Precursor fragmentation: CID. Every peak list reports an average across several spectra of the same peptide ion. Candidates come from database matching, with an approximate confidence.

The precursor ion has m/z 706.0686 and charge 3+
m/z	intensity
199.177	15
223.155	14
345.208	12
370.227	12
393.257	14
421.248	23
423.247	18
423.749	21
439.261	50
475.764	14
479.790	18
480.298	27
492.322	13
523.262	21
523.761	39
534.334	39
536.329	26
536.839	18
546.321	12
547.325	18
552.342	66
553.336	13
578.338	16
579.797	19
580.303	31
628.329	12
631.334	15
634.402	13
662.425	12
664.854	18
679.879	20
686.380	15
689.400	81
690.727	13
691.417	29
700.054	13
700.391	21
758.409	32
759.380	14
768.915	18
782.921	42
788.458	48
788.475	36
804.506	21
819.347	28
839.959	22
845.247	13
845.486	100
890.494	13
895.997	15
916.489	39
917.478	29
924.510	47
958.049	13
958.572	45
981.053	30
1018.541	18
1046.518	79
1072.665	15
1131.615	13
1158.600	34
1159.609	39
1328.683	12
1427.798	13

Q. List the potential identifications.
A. LIYRPDTGEILGVHILGLH
ID confidence: 0.99

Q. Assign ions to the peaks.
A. y8 = 845.486, y6 = 689.400, y5 = 552.342, y4 = 439.261, b17^2 = 924.510, y9 = 958.572, b14^2 = 782.921, b10 13C = 1159.609, b8 = 916.489, y7 = 788.475, b10 = 1158.600, b6 = 758.409, b18^2 = 981.053, b8 13C = 917.478, y10^2 = 536.329, y4-H2O = 421.248, p-NH3^3 = 700.391, b9^2 = 523.262, y13^2 = 679.879, b10^2 = 579.797, y9^2 = 479.790, y10^2 13C = 536.839, b12^2 = 664.854, y8^2 = 423.247, a2 = 199.177, b16^2 = 895.997, y5 13C = 553.336, p-H2O^3 = 700.054, y6^2 = 345.208